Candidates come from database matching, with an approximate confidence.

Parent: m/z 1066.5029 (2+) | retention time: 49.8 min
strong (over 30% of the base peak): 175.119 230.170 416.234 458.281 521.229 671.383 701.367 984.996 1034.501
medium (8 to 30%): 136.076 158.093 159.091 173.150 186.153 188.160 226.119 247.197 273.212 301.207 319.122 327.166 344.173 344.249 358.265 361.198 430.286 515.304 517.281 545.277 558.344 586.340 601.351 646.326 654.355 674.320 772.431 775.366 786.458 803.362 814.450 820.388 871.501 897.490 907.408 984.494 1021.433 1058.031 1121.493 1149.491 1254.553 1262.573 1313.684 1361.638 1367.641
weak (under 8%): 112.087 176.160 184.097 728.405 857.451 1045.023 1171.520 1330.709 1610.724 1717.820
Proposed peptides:
* [TMT6plex]-K[Succinyl]GADIM[Oxidation]YTGTLDC[Carbamidomethyl]WR 0.90
Modifications: a TMT 6/10/11-plex tag on the N-terminus, succinylation on K1, oxidation on M6 and carbamidomethylation on C13 | Monoisotopic mass: 2130.9917 Da | Error: -0.2 ppm | Share of listed intensity explained: 47% | Bond coverage: 10 of 14 | Protein match: ADP/ATP translocase 1 (Slc25a4, P48962) | Organism: Mus musculus | Order not shown by the fragments: Y7-T8, G9-D12
Explained peaks: 112.09 (Imm-R-NH3), 136.08 (Imm-Y), 158.09 (y1-NH3), 159.09 (Imm-W), 175.12 (y1), 230.17 (whole tag), 344.17 (y2-NH3), 361.20 (y2), 430.29 (a1), 458.28 (b1), 515.30 (b2), 521.23 (y3), 558.34 (a3), 586.34 (b3), 701.37 (b4), 786.46 (a5), 814.45 (b5), 897.49 (b6-CH4SO), 907.41 (y7), 1034.50 (precursor-CH4SO++), 1171.52 (y9), 1254.55 (y10-CH4SO), 1367.64 (y11-CH4SO), 1610.72 (y14-CH4SO)

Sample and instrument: Sampled organism(s): Mus musculus. Conditions of this sample: strain: C57BL/6 background; material: tibialis anterior muscle; health: mixed: healthy and Duchenne muscular dystrophy models; time: 16 weeks of age; multiplexed genotypes: wild type, mdx, mdx52 (3 mice each); fraction: IEF fraction 14. Digest: trypsin. Mass spectrometer Q Exactive, fragmentation HCD.